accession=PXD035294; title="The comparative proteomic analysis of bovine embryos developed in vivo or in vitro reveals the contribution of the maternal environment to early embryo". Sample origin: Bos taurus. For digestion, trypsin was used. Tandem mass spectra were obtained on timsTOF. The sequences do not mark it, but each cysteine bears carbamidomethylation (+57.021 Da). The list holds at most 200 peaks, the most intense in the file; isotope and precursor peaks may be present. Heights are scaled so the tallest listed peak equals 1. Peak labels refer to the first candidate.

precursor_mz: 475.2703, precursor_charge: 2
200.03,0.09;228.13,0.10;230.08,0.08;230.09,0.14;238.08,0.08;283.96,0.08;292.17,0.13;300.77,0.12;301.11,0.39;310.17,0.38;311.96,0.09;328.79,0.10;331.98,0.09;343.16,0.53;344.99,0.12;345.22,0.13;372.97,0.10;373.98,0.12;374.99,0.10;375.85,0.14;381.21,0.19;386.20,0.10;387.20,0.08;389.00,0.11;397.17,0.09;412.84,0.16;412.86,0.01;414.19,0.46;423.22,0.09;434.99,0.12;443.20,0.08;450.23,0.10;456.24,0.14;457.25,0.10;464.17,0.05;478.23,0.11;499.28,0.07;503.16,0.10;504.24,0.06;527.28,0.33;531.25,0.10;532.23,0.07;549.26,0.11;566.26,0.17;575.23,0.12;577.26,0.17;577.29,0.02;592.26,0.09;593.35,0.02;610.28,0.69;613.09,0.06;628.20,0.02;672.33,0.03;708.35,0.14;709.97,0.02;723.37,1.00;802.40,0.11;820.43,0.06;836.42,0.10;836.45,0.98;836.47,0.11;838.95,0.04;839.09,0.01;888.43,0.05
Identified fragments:
310.17: y2+ +YK
381.21: y3+ +A
610.28: y5+ +ND
723.37: y6+ +I
836.45: y7+ +L
292.17: y2-H2O+
478.23: y4-H2O+
301.11: NDA internal
343.16: IND internal
414.19: INDA internal
456.24: LIND internal
464.17: NDAY internal
Possible identities:
1. ILINDAYK | 0.99
Modifications: none
Elemental formula: C44H72N10O13
Theoretical neutral mass: 948.5280 Da
Precursor mass error: -2.1 ppm
Explained intensity: 51%
Cleavages seen: 5 of 7
Protein: Mitochondrial inner membrane m-AAA protease component AFG3L2 (AFG3L2, Q2KJI7)
Location: 704-711
Observed mass: 948.526 Da